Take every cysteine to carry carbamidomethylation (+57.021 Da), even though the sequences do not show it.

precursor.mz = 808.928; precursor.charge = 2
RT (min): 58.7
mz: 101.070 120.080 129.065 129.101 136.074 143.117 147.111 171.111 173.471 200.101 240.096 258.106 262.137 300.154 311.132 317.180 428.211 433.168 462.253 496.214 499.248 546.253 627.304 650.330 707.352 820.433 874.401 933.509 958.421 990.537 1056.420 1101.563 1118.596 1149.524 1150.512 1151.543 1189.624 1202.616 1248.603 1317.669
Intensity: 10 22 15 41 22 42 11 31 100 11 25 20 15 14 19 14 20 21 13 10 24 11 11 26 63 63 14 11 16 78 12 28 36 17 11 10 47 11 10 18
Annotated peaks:
mz,ion
147.111,y1+ +K
262.137,y2+ +D
462.253,y4+ +SI
650.330,y6+ +ST
707.352,y7+ +G
820.433,y8+ +L
933.509,y9+ +L
990.537,y10+ +G
1118.596,y11+ +Q
1189.624,y12+ +A
171.111,b2+ +AV
300.154,b3+ +E
428.211,b4+ +Q
499.248,b5+ +A
627.304,b6+ +Q
129.101,y1-H2O+
1101.563,y11-NH3+
143.117,a2+
200.101,int. QA
240.096,int. EQ-H2O
258.106,int. EQ
101.070,Imm-Q
Putative IDs:
#1 AVEQAQGLLGSTSIDK - 0.99
Bonds covered: 12 of 15
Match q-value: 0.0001
Observed mass: 1615.841 Da

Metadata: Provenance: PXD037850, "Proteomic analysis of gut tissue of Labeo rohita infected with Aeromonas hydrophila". Species: Labeo rohita. Recorded for this sample: material: intestine tissue; treatment: vehicle (PBS injection); time: 48 hours post infection. Proteins were subjected to digestion with trypsin. Instrument used: Orbitrap Fusion. Fragmentation used: HCD.